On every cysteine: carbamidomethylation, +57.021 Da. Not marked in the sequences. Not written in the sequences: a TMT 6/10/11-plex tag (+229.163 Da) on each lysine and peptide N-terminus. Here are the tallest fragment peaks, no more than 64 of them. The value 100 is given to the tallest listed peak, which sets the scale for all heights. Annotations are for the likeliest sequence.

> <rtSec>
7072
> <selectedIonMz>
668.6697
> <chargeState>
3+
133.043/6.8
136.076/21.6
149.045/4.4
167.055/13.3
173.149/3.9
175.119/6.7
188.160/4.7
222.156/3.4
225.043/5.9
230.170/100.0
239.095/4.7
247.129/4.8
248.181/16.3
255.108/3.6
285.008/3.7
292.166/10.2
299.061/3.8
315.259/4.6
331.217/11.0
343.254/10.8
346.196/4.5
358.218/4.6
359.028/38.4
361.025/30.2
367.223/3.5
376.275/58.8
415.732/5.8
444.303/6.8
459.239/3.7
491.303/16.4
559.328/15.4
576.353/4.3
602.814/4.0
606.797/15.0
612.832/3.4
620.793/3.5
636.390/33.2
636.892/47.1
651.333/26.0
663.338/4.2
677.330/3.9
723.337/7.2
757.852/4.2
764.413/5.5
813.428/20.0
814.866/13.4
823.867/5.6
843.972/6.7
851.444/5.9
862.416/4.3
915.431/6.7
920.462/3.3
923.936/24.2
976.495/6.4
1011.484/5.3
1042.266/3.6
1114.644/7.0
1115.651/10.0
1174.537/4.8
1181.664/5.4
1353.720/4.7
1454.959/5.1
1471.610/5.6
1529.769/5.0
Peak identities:
y1 +K	376.275
y2 +D	491.303
y3 +C	651.333
y4 +L	764.413
y5 +S	851.444
y6 +C	1011.484
y7 +Y	1174.537
y9^2 +RD	723.337
b1 +T	331.217
b2 +I	444.303
b3 +D	559.328
b4^2 +R	358.218
b5^2 +D	415.732
b8^2 +YCS	620.793
b9^2 +L	677.330
b11^2 +CD	814.866
b5-NH3	813.428
b6-NH3	976.495
imm C(cam)	133.043
imm Y	136.076
whole tag	230.170
Best hit: TIDRDYCSLCDK, very strong
Mods: only the fixed ones
Error: +0.7 ppm
Bonds covered: 11 of 11
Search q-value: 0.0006
Protein: G protein-coupled receptor kinase 5 (GRK5, P34947)
Position in protein: 48-59
Measured neutral mass: 2002.987 Da

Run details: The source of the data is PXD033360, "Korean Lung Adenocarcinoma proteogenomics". The sample derives from Homo sapiens. Proteins were proteolysed with trypsin. Instrument: Q Exactive, HCD.